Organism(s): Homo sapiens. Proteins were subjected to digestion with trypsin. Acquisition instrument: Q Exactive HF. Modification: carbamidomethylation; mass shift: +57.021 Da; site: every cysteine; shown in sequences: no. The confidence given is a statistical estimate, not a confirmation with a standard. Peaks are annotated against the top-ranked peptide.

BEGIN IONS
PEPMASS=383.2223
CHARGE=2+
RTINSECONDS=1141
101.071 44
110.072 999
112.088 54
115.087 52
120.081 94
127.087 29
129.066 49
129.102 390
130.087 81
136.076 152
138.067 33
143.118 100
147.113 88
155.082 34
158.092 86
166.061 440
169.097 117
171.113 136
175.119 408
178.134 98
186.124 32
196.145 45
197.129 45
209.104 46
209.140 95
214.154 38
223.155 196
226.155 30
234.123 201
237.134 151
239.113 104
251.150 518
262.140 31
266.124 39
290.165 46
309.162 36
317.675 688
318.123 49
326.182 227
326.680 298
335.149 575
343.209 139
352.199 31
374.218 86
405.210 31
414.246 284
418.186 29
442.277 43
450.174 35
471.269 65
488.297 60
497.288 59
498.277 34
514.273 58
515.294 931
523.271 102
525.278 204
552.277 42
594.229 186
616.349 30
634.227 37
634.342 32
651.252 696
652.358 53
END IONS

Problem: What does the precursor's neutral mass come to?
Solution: Multiplying (m/z − 1.00728) by 2 gives a neutral mass of 764.430 Da.

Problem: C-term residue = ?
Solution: Arginine [R].

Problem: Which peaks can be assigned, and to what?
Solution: {"y1": 175.119, "y3": 343.209, "y4": 414.246, "y5": 515.294, "y6": 652.358, "y6²⁺": 326.680, "b2": 251.150, "b3": 352.199, "y1-NH3": 158.092, "y3-NH3": 326.182, "y5-H2O": 497.288, "y6-H2O": 634.342, "y6-H2O²⁺": 317.675, "a2": 223.155, "precursor-H2O²⁺": 374.218, "internal-AP": 169.097, "internal-HT": 239.113, "imm(H)": 110.072, "imm(R-NH3)": 112.088}

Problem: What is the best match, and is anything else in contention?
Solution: IHTAPAR
P(correct): 99%

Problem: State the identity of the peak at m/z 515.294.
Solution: The signal at m/z 515.294 is annotated y5: the last 5 residues (TAPAR), charge 1+.

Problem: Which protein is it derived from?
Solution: Phosphatidylserine decarboxylase proenzyme, mitochondrial (PISD, Q9UG56), residues 53 to 59.

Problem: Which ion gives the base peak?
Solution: m/z 110.072: imm(H), the immonium ion of histidine.